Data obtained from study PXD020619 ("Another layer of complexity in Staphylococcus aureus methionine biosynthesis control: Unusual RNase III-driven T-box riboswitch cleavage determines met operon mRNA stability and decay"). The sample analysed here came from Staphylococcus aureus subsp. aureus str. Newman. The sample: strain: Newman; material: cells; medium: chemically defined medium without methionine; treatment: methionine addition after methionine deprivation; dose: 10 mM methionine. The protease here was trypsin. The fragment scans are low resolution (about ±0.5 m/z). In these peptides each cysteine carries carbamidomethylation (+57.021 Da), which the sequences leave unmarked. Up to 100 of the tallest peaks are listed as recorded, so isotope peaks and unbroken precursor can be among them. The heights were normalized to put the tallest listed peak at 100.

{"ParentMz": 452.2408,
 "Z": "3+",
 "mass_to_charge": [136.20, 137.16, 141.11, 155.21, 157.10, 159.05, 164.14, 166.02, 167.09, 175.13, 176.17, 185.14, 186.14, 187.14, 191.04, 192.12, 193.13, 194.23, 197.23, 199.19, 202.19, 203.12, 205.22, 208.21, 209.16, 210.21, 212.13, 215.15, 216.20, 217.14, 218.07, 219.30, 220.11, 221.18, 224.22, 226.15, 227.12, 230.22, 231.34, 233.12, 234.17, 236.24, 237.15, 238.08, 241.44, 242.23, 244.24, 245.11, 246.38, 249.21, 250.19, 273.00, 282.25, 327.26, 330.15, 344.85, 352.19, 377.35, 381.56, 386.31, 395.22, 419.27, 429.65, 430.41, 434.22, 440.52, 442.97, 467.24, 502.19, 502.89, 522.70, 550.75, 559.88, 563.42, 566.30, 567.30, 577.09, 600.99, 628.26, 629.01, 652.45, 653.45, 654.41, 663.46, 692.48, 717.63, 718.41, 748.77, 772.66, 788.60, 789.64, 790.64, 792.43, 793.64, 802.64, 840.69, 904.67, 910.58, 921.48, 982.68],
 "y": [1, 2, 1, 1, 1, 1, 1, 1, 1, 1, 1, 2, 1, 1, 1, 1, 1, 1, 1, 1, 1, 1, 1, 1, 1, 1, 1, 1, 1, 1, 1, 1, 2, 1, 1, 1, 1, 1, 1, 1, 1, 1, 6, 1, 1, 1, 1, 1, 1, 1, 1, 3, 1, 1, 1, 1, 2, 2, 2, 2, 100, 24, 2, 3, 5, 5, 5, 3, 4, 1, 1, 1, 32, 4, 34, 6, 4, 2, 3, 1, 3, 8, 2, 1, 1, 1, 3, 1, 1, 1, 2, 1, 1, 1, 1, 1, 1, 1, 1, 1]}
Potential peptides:
1. VHDVDPEELR[+10.0083]K[+8.0142]: 0.99
Formula: C45[13C]12H93N11[15N]6O20 | Monoisotopic mass: 1353.7007 Da | Mass error: -0.1 ppm | Share of listed intensity explained: 71% | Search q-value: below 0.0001 | Source protein: Aspartate transaminase (NWMN_1871, A0A0H3K9C1) | Species: Staphylococcus aureus | Residues whose order the peaks leave open: V4-D5, P6-E7, E8-K11
Labelled peaks:
mz,ion
237.15,b2
352.19,b3
386.31,y6-H2O 2+
395.22,y6 2+
419.27,y10 3+
502.19,y8 2+
559.88,y9 2+
563.42,y4
566.30,b5
567.30,b5 M+1
628.26,y10 2+